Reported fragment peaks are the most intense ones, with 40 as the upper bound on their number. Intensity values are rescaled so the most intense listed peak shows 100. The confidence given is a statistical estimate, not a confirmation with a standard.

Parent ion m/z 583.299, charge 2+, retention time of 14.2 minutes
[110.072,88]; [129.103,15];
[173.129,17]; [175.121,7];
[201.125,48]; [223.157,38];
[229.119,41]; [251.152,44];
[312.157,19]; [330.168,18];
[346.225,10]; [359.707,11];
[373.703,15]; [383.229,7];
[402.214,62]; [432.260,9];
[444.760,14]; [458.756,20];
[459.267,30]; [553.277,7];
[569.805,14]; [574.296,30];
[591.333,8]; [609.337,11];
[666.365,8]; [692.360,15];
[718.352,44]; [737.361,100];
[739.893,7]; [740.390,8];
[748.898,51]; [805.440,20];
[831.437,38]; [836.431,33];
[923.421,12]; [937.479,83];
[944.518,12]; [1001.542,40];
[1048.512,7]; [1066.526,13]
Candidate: VETVYDNVAR
Confidence in the match: 99%
Calculated monoisotopic mass: 1164.5775 Da
Protein's organism: Acididesulfobacillus acetoxydans
Neutral mass: 1164.583 Da
Stretches of unproven order: N7-A9
Explained peaks: y6 737.361, y8 937.479, a2 201.125, b2 229.119, y7 836.431, y5 574.296, y4 459.267, b3-H2O 312.157, b3 330.168, y9 1066.526, y1 175.121, y9-H2O 1048.512
Apparently also in the isolation window: HLLGTSHGLLGNDREK, charge 3, m/z 582.98; its peaks: b2 251.152, y3 432.260, b6 609.337, y6 718.352, y7 831.437, y8 944.518, y9 1001.542

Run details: Sample from Acididesulfobacillus acetoxydans. Enzymatic digestion was performed using trypsin. These are HCD spectra acquired on Orbitrap Exploris 480.